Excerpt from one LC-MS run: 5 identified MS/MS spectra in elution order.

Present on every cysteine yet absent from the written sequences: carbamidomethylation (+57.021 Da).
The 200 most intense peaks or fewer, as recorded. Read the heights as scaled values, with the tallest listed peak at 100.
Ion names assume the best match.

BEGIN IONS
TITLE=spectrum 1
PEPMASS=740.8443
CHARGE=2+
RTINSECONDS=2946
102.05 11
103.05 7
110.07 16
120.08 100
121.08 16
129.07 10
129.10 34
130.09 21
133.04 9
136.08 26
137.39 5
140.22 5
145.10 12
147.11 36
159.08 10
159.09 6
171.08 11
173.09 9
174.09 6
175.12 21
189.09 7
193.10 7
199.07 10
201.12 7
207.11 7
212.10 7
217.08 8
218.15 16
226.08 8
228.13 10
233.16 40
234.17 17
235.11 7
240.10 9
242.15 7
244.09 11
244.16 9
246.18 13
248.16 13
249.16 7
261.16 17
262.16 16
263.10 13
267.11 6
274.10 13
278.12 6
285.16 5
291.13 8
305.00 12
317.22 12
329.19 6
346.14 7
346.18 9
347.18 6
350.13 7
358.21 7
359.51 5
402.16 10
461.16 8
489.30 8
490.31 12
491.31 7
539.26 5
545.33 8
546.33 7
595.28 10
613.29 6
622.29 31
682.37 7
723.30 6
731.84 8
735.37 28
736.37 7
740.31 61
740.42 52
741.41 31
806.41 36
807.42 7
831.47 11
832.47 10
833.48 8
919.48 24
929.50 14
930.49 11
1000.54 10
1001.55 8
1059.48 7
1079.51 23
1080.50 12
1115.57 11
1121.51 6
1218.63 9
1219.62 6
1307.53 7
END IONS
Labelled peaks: 147.11 -> y1 | 246.18 -> y2 | 622.29 -> y5 | 735.37 -> y6 | 806.41 -> y7 | 919.48 -> y8 | 1079.51 -> y9 | 159.08 -> b2 | 274.10 -> b3 | 402.16 -> b4 | 129.10 -> y1-H2O | 130.09 -> y1-NH3 | 595.28 -> y10-H2O^2+ | 731.84 -> precursor-H2O^2+ | 102.05 -> Imm-E | 133.04 -> Imm-C(cam) | 736.37 -> y6 isotope
Candidates:
  TGDQCLAICSEVK, 99%
PTMs: only the fixed ones | Order not shown by the fragments: T1-G2, C9-E11

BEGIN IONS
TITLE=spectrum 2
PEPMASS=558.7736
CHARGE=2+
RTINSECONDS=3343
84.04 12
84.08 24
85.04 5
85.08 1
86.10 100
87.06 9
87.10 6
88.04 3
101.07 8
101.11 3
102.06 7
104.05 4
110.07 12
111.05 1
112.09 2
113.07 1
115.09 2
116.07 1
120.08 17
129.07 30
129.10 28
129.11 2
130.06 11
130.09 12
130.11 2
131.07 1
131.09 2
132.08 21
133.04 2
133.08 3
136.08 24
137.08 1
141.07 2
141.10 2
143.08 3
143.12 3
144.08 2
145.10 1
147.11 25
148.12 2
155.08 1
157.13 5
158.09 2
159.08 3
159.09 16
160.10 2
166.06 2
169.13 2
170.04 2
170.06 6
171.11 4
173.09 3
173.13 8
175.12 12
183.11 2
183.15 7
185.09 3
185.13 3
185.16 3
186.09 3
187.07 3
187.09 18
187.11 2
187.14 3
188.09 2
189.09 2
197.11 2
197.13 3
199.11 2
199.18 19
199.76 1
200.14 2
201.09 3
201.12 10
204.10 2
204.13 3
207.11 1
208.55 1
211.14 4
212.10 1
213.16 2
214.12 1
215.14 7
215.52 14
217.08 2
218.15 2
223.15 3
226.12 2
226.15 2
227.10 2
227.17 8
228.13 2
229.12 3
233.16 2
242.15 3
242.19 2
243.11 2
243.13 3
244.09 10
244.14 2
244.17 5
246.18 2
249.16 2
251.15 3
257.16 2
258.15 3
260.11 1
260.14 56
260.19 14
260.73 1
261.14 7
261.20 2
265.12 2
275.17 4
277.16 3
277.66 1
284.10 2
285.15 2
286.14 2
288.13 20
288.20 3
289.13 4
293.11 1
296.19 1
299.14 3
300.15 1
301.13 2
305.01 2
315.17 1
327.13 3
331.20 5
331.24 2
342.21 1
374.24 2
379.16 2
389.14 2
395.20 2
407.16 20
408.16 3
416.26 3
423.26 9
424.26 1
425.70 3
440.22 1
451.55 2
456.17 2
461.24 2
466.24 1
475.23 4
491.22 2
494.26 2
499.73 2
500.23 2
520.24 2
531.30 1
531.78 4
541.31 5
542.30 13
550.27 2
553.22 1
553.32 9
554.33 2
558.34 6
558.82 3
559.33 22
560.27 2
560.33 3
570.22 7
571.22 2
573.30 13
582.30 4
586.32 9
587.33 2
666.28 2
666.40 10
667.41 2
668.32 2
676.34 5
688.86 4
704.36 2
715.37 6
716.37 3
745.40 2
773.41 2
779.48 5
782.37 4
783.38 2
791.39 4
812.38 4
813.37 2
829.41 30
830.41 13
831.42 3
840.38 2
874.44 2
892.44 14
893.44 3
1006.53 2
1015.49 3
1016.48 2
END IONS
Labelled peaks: 147.11 -> y1 | 260.19 -> y2 | 423.26 -> y3 | 586.32 -> y4 | 715.37 -> y5 | 829.41 -> y6 | 1015.49 -> y7 | 288.13 -> b2 | 129.10 -> y1-H2O | 130.09 -> y1-NH3 | 242.19 -> y2-H2O | 285.15 -> y4-NH3^2+ | 812.38 -> y6-NH3 | 499.73 -> y7-NH3^2+ | 260.14 -> a2 | 389.14 -> NEY-H2O internal | 407.16 -> NEY internal | 440.22 -> YYL internal | 570.22 -> NEYY internal | 84.04 -> Imm-E-H2O | 84.08 -> Imm-K-NH3 | 86.10 -> Imm-L/I | 87.06 -> Imm-N | 101.11 -> Imm-K | 102.06 -> Imm-E | 136.08 -> Imm-Y | 159.09 -> Imm-W | 85.08 -> Imm-K-NH3 isotope | 87.10 -> Imm-L/I isotope | 131.09 -> y1-NH3 isotope | 137.08 -> Imm-Y isotope | 148.12 -> y1 isotope | 160.10 -> Imm-W isotope | 261.14 -> a2 isotope | 261.20 -> y2 isotope | 289.13 -> b2 isotope | 408.16 -> NEY internal isotope | 424.26 -> y3 isotope | 500.23 -> y7-NH3^2+ isotope | 571.22 -> NEYY internal isotope | 587.33 -> y4 isotope | 716.37 -> y5 isotope | 830.41 -> y6 isotope | 831.42 -> y6 2nd isotope | 1016.48 -> y7 isotope
Candidates:
  TWNEYYLK, 99%
PTMs: none | Order not shown by the fragments: none
Likely co-fragmented peptide: KPGQADANLILHQLR [z=3] - 175.12 -> y1 | 226.15 -> b2 | 288.20 -> y2 | 416.26 -> y3 | 553.32 -> y4 | 666.40 -> y5 | 779.48 -> y6 | 782.37 -> b8

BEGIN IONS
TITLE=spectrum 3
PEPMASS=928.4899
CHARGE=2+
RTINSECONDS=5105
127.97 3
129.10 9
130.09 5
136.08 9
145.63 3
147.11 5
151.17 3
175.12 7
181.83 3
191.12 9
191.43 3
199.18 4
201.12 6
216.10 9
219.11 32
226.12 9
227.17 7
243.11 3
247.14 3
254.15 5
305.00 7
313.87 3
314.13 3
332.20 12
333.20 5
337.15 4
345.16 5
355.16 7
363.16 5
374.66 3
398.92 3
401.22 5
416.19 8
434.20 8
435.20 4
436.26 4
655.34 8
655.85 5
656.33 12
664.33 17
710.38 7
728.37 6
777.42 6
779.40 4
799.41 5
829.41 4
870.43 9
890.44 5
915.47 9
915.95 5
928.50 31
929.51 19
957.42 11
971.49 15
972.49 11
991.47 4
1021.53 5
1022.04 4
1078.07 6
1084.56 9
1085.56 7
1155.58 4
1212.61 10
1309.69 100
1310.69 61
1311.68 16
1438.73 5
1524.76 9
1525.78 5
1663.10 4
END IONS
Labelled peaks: 175.12 -> y1 | 728.37 -> y5 | 799.41 -> y6 | 870.43 -> y7 | 971.49 -> y8 | 1084.56 -> y9 | 1212.61 -> y11 | 1309.69 -> y12 | 655.34 -> y12^2+ | 1524.76 -> y14 | 219.11 -> b2 | 332.20 -> b3 | 710.38 -> y13-H2O^2+ | 401.22 -> b4-H2O | 191.12 -> a2 | 201.12 -> IS internal | 216.10 -> SQ internal | 226.12 -> QP internal | 136.08 -> Imm-Y | 333.20 -> b3 isotope | 972.49 -> y8 isotope | 1310.69 -> y12 isotope
Candidates:
  FAISQPGALTAALNYYR, 99%
PTMs: none | Order not shown by the fragments: F1-A2, S4-Q5, G7-A8, L13-Y16

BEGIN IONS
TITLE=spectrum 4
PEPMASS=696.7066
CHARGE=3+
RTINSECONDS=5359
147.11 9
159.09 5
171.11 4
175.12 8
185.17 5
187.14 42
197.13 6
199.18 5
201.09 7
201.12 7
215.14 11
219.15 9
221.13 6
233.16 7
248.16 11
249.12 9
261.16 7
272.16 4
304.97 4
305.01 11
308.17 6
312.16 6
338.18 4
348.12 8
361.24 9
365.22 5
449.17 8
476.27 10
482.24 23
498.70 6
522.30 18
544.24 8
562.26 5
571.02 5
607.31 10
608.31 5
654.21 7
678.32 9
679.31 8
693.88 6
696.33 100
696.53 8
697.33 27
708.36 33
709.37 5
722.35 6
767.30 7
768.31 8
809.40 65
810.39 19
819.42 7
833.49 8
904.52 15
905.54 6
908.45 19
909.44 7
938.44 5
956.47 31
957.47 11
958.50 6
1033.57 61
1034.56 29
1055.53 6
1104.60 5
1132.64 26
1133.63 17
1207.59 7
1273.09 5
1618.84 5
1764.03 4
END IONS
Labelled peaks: 147.11 -> y1 | 248.16 -> y2 | 361.24 -> y3 | 476.27 -> y4 | 607.31 -> y5 | 708.36 -> y6 | 809.40 -> y7 | 956.47 -> y8 | 1055.53 -> y9 | 215.14 -> b2 | 272.16 -> b3 | 522.30 -> b5 | 833.49 -> b8 | 904.52 -> b9 | 1033.57 -> b10 | 1132.64 -> b11 | 938.44 -> y8-H2O | 197.13 -> b2-H2O | 187.14 -> a2 | 171.11 -> IG internal | 201.09 -> AE internal | 221.13 -> FT-CO internal | 249.12 -> FT internal | 308.17 -> GIH internal | 348.12 -> TMD internal | 608.31 -> y5 isotope | 709.37 -> y6 isotope | 957.47 -> y8 isotope | 1034.56 -> b10 isotope
Candidates:
  TIGIHPTIAEVFTTMDITK, 99%
PTMs: none | Order not shown by the fragments: T1-I2, I4-H5, P6-I8

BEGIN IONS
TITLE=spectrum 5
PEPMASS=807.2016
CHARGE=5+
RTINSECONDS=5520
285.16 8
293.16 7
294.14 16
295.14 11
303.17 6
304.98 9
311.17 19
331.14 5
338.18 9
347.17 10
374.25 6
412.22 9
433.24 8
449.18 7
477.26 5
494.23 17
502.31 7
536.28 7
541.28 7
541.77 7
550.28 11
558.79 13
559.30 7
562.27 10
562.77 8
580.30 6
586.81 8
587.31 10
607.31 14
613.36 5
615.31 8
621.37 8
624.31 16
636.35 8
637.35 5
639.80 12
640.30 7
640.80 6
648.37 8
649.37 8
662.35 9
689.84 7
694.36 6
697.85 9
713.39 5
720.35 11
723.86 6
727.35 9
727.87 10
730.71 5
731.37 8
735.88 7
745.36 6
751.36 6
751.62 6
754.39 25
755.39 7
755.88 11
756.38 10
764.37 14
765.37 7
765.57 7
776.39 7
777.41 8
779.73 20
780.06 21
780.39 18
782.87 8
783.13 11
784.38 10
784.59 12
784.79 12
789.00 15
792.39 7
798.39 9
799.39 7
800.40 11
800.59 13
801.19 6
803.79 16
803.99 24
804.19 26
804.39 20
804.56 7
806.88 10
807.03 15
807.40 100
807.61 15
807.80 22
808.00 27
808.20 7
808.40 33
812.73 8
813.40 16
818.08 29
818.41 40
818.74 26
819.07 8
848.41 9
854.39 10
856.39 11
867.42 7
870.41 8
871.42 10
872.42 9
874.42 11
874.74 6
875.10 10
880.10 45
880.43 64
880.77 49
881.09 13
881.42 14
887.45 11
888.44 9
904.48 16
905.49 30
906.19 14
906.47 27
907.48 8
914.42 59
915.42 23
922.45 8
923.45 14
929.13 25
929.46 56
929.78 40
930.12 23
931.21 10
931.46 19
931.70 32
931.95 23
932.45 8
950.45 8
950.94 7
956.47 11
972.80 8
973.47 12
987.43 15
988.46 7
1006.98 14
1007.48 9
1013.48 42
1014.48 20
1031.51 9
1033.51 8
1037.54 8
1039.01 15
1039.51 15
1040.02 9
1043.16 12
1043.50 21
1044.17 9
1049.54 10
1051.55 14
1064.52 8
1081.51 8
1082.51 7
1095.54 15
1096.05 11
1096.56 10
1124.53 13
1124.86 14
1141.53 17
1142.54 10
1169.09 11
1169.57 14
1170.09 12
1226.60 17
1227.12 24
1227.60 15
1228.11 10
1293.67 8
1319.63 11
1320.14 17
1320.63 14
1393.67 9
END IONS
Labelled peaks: 347.17 -> y3 | 494.23 -> y4 | 607.31 -> y5 | 754.39 -> y6 | 914.42 -> y7 | 1013.48 -> y8 | 1141.53 -> y9 | 639.80 -> y10^2+ | 1039.01 -> y17^2+ | 1095.54 -> y18^2+ | 730.71 -> y18^3+ | 1169.09 -> y19^2+ | 779.73 -> y19^3+ | 1226.60 -> y20^2+ | 818.08 -> y20^3+ | 1319.63 -> y21^2+ | 880.10 -> y21^3+ | 929.13 -> y22^3+ | 972.80 -> y23^3+ | 1043.16 -> y25^3+ | 1081.51 -> y26^3+ | 784.38 -> y32^5+ | 311.17 -> b3 | 412.22 -> b4 | 905.49 -> b8 | 558.79 -> b10^2+ | 624.31 -> b11^2+ | 697.85 -> b12^2+ | 848.41 -> b14^2+ | 1124.53 -> y9-NH3 | 562.27 -> y9-H2O^2+ | 923.45 -> y15-NH3^2+ | 293.16 -> b3-H2O | 294.14 -> b3-NH3 | 550.28 -> b10-NH3^2+ | 615.31 -> b11-H2O^2+ | 803.79 -> precursor-NH3^5+ | 338.18 -> VTH internal | 449.18 -> FWD internal | 559.30 -> b10^2+ isotope | 562.77 -> y9-H2O^2+ isotope | 640.30 -> y10^2+ isotope | 640.80 -> y10^2+ 2nd isotope | 755.39 -> y6 isotope | 780.06 -> y19^3+ isotope | 780.39 -> y19^3+ 2nd isotope | 784.59 -> y32^5+ isotope | 784.79 -> y32^5+ 2nd isotope | 803.99 -> precursor-NH3^5+ isotope | 804.19 -> precursor-NH3^5+ 2nd isotope | 804.39 -> precursor-NH3^5+ 3rd isotope | 818.41 -> y20^3+ isotope | 818.74 -> y20^3+ 2nd isotope | 819.07 -> y20^3+ 3rd isotope | 880.43 -> y21^3+ isotope | 880.77 -> y21^3+ 2nd isotope | 881.09 -> y21^3+ 3rd isotope | 915.42 -> y7 isotope | 929.46 -> y22^3+ isotope | 1014.48 -> y8 isotope | 1039.51 -> y17^2+ isotope | 1043.50 -> y25^3+ isotope | 1096.05 -> y18^2+ isotope | 1096.56 -> y18^2+ 2nd isotope | 1142.54 -> y9 isotope | 1320.14 -> y21^2+ isotope | 1320.63 -> y21^2+ 2nd isotope
Candidates:
  NPVTHLKDPNMFWDFITLRPETTHQVCFLFGDR, 99%
PTMs: only the fixed ones | Order not shown by the fragments: P2-V3, H5-K7, P9-N10, T17-T23, G31-R33

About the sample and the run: Protein digestion was performed with trypsin. Instrument: Q Exactive HF-X, HCD.